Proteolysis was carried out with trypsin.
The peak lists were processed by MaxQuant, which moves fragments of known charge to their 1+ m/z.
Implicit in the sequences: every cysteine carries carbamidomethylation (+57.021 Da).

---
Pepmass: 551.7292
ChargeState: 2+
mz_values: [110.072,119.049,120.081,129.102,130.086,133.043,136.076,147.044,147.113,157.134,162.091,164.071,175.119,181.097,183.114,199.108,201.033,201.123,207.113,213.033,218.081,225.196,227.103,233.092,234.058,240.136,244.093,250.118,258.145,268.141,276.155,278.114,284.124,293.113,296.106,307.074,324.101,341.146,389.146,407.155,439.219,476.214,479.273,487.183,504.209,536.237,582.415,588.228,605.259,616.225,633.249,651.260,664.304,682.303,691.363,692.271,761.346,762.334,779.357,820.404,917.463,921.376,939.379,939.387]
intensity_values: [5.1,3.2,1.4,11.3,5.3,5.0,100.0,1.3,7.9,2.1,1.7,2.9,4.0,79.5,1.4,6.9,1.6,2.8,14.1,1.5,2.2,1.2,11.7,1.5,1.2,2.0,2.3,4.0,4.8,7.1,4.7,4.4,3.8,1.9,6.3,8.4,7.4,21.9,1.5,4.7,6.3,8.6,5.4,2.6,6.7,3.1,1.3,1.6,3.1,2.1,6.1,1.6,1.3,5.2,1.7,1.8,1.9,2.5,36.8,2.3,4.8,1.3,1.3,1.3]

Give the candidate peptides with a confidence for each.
{"YCPENYEK": "99%"}

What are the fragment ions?
129.102 y1-H2O, 130.086 y1-NH3, 133.043 imm. C(cam), 136.076 imm. Y, 147.113 y1, 199.108 internal PE-CO, 227.103 internal PE, 244.093 internal EN, 250.118 internal NY-CO, 258.145 y2-H2O, 276.155 y2, 278.114 internal NY, 293.113 internal YE, 296.106 a2, 324.101 b2, 341.146 internal PEN, 389.146 internal ENY-H2O, 407.155 internal ENY, 439.219 y3, 504.209 internal PENY, 536.237 y4-NH3, 633.249 internal PENYE, 682.303 y5, 761.346 y6-H2O, 762.334 y6-NH3, 779.357 y6, 921.376 y7-H2O, 939.387 y7

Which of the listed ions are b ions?
b2.

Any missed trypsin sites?
None were missed.